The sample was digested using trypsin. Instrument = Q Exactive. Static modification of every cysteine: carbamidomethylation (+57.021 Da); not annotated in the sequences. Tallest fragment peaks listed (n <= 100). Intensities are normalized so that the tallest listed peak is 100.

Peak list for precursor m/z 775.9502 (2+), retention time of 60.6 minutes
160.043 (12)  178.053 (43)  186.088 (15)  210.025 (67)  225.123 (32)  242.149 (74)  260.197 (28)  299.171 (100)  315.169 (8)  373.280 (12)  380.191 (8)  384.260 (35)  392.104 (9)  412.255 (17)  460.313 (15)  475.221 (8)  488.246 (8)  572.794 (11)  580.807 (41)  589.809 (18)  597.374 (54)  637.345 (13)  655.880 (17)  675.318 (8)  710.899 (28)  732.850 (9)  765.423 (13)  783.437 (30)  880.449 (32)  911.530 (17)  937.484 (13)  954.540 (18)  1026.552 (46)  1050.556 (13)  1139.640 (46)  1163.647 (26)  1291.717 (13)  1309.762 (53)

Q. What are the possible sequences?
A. {"IQGLLDKADHSLLK": "high"}

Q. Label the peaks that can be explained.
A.
260.197	y2
373.280	y3
460.313	y4
597.374	y5
783.437	y7
911.530	y8
1026.552	y9
1139.640	y10
1309.762	y12
242.149	b2
299.171	b3
412.255	b4
954.540	b9
589.809	b11^2+
1291.717	b12
765.423	y7-H2O
710.899	y13-NH3^2+
225.123	b2-NH3
937.484	b9-NH3
580.807	b11-H2O^2+
637.345	b12-H2O^2+
384.260	a4
186.088	internal QG
315.169	internal DKA

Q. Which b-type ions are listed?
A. b2, b3, b4, b9, b11 and b12.